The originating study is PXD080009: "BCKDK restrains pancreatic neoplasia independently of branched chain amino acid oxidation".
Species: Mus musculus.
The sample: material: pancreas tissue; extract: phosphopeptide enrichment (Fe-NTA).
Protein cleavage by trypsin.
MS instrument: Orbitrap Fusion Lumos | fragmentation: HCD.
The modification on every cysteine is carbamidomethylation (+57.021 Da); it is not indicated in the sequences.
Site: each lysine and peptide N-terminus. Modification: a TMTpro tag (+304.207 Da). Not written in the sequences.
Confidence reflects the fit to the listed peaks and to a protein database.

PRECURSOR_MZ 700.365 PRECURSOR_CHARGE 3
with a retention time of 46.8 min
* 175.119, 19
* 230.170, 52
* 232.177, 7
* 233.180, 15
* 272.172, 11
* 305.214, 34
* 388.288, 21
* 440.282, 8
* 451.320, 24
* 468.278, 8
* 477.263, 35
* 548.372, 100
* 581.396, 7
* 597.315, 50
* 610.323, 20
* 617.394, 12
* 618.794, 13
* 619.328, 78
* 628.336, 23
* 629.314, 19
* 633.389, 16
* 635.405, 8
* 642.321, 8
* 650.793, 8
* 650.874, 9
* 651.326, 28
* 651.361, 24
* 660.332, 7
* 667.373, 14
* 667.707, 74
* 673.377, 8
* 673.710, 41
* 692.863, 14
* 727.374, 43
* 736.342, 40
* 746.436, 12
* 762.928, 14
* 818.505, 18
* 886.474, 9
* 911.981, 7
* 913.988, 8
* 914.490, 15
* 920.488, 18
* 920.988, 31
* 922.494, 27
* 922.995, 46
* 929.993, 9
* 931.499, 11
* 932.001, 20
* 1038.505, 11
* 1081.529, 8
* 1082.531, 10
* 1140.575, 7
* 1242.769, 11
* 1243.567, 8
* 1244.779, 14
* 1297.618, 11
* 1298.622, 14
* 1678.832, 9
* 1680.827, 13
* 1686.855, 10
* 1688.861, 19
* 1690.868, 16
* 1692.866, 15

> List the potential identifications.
{"GDGSDSKES(ph)PK": "secure"}

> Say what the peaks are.
y1 451.32 | y2 548.37 | b2 477.26 | b5 736.34 | b7 2+ 628.34 | b8 2+ 692.86 | y3-H3PO4 617.39 | y4-H3PO4 746.44 | y6-H3PO4 2+ 633.39 | y6-H2O 2+ 673.38 | y9-H3PO4 2+ 762.93 | b9-H3PO4 2+ 727.37 | parent-H3PO4 3+ 667.71 | whole tag 305.21

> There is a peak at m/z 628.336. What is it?
At m/z 628.336 the ion is b7 2+, which denotes the first 7 residues (GDGSDSK), charge 2+.

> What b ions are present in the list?
b2, b5, b7 and b8.